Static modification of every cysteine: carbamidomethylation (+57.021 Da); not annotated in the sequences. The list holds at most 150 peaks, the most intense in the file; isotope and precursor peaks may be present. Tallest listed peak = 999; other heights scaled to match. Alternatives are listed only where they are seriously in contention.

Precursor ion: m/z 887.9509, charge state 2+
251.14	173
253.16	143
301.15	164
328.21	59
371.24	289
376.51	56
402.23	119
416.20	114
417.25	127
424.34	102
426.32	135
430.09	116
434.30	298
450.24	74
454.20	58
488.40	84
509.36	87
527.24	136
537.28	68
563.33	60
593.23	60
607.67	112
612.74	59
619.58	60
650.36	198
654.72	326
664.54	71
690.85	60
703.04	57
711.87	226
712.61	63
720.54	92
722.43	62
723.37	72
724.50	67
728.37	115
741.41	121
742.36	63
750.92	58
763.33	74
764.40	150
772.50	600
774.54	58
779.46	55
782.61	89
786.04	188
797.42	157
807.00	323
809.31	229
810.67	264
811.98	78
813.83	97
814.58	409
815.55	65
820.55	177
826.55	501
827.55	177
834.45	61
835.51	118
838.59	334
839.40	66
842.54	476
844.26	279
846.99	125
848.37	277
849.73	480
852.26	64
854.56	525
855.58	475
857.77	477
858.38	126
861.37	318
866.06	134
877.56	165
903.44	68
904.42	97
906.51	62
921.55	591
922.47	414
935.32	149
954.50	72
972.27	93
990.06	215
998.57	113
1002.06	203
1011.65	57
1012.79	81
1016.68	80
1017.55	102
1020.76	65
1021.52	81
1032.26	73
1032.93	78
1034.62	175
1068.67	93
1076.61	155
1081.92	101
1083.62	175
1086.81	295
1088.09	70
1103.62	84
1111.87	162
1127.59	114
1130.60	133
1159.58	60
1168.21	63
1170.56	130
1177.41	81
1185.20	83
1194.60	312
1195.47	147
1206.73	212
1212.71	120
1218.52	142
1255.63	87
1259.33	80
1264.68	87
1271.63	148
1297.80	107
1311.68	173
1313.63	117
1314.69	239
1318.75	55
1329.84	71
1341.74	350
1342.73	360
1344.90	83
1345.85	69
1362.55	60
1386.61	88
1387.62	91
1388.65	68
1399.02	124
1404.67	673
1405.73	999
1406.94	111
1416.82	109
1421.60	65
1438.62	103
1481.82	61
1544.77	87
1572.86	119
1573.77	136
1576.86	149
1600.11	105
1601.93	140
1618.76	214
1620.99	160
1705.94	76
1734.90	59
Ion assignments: y4 at 434.30; y5 +E at 563.33; y8 +PCT at 921.55; y9 +L at 1034.62; y10 +C at 1194.60; y11²⁺ +I at 654.72; y12 +P at 1404.67; y12²⁺ at 703.04; b3 +TIR at 371.24; b6 +PIC at 741.41; b7 +L at 854.56; b10 +PCT at 1212.71; b11 +E at 1341.74; y4-NH3 at 417.25; y8-H2O at 903.44; y8-NH3 at 904.42; y9-NH3 at 1017.55; b4-H2O at 450.24; b6-H2O at 723.37; b13-H2O at 1481.82; a9 at 1083.62; a14 at 1572.86; b6 iso1 at 742.36; y8 iso1 at 922.47; y10 iso1 at 1195.47; b11 iso1 at 1342.73
Possible identities: {"TIRPICLPCTEGTTR": "confident, 99%"}
Modified residues: only the fixed ones
Precursor error: +0.4 ppm
Matched intensity: 24%
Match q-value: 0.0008
Protein's organism: Homo sapiens

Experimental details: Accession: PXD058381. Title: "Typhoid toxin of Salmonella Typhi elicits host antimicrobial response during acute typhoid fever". The sample was obtained from Homo sapiens. Plasma proteomics of human participants challenged with wild-type toxigenic or toxin-negative Salmonella Typhi, compared with uninfected baseline samples. The study asks which host proteins are released in response to typhoid toxin during bacteraemia. Plasma immunodepleted of 14 abundant proteins (MARS-14), acetone precipitated, S-Trap trypsin digestion; nanoLC (125 min gradient, C18) on Orbitrap Elite, label-free quantification with MaxQuant. Experimental condition: material: blood plasma, immunodepleted of 14 abundant proteins. The proteins had been digested by trypsin. Instrument and fragmentation method: LTQ Orbitrap Elite, CID. The fragment scans are low resolution (about ±0.5 m/z).